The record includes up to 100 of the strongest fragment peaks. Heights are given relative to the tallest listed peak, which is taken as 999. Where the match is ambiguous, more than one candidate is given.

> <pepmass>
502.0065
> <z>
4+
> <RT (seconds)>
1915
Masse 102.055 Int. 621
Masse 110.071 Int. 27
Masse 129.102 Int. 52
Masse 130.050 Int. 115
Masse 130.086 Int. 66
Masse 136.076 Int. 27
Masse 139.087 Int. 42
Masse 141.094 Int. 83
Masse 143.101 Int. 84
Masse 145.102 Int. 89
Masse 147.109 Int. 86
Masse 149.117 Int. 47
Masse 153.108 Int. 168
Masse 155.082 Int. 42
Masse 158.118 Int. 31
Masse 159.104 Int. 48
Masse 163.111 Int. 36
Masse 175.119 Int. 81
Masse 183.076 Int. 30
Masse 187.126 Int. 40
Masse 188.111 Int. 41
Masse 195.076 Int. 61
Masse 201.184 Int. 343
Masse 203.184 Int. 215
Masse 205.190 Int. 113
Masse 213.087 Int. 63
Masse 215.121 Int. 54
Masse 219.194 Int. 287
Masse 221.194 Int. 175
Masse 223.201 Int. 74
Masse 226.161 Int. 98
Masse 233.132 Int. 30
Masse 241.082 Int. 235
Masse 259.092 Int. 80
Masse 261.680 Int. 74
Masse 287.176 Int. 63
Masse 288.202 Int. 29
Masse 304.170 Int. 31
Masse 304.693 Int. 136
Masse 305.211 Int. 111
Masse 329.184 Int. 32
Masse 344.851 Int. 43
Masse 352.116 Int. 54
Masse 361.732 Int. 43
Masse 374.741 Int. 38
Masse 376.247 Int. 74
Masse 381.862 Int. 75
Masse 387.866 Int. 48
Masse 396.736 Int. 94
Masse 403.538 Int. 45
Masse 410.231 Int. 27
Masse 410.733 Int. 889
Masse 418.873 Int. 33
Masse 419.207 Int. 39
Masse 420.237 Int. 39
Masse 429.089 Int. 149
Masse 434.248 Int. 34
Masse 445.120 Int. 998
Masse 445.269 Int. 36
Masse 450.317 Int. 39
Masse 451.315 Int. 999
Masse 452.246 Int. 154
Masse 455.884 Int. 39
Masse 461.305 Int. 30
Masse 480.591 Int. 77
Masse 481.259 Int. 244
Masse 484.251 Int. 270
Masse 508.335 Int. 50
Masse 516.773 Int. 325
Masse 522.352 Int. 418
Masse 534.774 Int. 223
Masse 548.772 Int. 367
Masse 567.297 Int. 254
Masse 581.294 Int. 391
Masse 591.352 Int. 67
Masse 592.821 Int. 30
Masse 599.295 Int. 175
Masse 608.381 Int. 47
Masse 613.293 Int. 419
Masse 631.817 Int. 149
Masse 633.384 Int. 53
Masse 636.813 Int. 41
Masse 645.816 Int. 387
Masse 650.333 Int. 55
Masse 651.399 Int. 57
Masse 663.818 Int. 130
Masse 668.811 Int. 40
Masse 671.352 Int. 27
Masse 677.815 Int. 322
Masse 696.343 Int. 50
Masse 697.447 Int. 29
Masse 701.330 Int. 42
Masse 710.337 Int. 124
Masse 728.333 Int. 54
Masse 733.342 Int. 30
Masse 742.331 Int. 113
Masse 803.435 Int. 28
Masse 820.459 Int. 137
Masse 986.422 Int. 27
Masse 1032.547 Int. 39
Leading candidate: [+304.2054]-FRPDM[+15.9949]EEEEAK[+304.2054]
Confidence in the match: confident, 99%
Elemental formula: C72[13C]14H137N21[15N]2O29S
Theoretical neutral mass: 2004.0084 Da
Precursor error: -5.7 ppm
Intensity explained: 39%
Bond coverage: 8 of 10
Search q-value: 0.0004
Stretches of unproven order: F1-R2, P3-D4
Peak labels: immonium E (102.055) | y1++ (226.161) | y2++ (261.680) | b2++ (304.693) | tag ion (305.211) | b4++ (410.733) | y1 (451.315) | b5++ (484.251) | y2 (522.352) | b6++ (548.772) | b2-NH3 (591.352) | b2 (608.381) | b7++ (613.293) | y3-H2O (633.384) | y3 (651.399) | b8-H2O++ (668.811) | b8++ (677.815) | b9++ (742.331) | b4-NH3 (803.435) | b4 (820.459) | b6-CH4SO (1032.547)

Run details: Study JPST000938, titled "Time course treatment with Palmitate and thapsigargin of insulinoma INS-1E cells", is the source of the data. The sample was sourced from Rattus rattus. Conditions of this sample: material: INS-1E insulinoma cells; strain: INS-1E. Digestion of the proteins employed trypsin. For these measurements the instrument was LTQ Orbitrap Velos and fragmentation was done by HCD.